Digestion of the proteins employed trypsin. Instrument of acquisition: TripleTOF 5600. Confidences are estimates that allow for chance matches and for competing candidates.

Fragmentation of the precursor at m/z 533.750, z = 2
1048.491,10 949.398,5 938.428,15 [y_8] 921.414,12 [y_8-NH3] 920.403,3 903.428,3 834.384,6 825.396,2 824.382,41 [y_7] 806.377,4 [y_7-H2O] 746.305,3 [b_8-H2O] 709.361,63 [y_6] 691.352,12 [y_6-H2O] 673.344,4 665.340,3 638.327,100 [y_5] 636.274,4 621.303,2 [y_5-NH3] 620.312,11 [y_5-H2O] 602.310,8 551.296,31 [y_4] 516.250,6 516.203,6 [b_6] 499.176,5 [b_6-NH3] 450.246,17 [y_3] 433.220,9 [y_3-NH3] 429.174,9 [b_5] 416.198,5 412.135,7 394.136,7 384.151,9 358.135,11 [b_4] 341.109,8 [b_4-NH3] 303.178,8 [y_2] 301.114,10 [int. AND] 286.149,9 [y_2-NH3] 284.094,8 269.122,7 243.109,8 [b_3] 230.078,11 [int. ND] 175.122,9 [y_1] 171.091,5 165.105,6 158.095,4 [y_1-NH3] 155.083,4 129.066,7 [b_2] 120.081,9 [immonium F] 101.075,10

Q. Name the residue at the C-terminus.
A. R, arginine.

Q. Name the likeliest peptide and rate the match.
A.
- GANDASTFQR (99%)

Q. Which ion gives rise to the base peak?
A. The ion y_5 gives the peak at m/z 638.327; it corresponds to the last 5 residues (STFQR), charge 1+.